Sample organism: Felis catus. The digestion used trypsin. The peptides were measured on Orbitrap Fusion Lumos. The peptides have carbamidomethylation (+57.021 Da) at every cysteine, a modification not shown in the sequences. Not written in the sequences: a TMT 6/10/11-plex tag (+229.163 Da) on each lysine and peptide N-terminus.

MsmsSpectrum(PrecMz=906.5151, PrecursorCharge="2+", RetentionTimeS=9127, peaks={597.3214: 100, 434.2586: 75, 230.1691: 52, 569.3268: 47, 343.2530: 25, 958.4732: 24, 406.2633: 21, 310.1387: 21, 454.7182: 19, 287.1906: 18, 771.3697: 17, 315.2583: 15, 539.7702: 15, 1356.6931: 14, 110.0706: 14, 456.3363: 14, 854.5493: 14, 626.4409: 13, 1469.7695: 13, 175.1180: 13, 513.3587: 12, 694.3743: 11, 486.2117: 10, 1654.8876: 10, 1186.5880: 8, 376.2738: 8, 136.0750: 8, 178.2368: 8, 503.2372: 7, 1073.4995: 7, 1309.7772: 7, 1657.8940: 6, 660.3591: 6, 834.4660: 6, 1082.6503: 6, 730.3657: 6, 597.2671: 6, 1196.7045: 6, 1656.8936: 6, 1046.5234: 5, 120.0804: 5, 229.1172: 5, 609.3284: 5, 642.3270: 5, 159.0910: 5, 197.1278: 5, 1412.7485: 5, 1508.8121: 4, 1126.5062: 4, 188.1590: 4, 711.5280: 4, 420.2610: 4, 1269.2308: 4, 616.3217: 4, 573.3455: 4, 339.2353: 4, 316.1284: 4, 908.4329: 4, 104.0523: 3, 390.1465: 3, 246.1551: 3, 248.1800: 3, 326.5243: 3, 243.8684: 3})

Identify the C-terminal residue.
R, arginine.

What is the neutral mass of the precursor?
1811.016 Da, which is the difference m/z − 1.00728 multiplied by 2.

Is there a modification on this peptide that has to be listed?
Modifications to report: none.

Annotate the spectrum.
ion	m/z
intact tag	230.17
b1	343.25
y8	958.47
a1	315.26
y12	1356.69
b2	456.34
b6	854.55
b4	626.44
y13	1469.77
y1	175.12
b3	513.36
y4-NH3	486.21
y10	1186.59
y4	503.24
y9	1073.50
b10	1309.78
y6	730.37
b9	1196.70
y5	616.32
y2	246.16

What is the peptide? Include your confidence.
1) LLGILDVENIPCAR (confidence 99%)

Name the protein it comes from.
Cytochrome c oxidase assembly protein COX20, mitochondrial (COX20, A0ABI7WM35), residues 60 to 73.

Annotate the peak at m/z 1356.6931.
m/z 1356.6931 is y12: the last 12 residues (GILDVENIPCAR), charge 1+.

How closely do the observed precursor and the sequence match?
From the calculated m/z, 906.5162, an error of -1.2 ppm follows.

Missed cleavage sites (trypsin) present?
There are none.